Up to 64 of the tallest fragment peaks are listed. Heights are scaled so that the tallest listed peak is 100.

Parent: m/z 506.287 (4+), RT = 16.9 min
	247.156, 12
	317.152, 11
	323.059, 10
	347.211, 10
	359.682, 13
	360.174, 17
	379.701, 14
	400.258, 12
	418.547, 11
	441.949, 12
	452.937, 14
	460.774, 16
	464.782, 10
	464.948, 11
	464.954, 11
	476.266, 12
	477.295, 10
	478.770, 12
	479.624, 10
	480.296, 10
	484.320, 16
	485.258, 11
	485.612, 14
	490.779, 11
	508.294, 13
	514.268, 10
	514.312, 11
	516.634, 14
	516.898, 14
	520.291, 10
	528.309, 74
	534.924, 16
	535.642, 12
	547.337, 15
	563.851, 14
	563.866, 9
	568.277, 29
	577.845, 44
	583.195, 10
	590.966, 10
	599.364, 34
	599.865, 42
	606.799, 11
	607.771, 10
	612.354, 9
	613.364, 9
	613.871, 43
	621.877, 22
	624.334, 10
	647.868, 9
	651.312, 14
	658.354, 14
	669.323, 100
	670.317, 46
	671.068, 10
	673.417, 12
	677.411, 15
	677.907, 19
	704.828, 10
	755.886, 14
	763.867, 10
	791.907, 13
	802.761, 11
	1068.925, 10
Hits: {"GGFRPSRVVVVAKTTRYE": "fairly high"}
Modifications: none | Theoretical neutral mass: 2021.1170 Da | Intensity explained: 32% | Bond coverage: 8 of 17 | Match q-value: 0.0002 | Species: Mus musculus | Observed mass: 2021.119 Da
Marked peaks:
| m/z | ion |
|---|---|
| 379.70 | b7^2+ |
| 400.26 | internal-VAKT |
| 478.77 | b9^2+ |
| 528.31 | b10^2+ |
| 535.64 | y14^3+ |
| 568.28 | y4 |
| 577.85 | b11^2+ |
| 613.36 | b12^2+ |
| 651.31 | y5-H2O |
| 669.32 | y5 |
| 677.41 | b13^2+ |
| 677.91 | b13^2+ M+1 |

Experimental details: Sample species: Mus musculus. These peptides were analyzed without prior protease digestion. Acquired on timsTOF HT.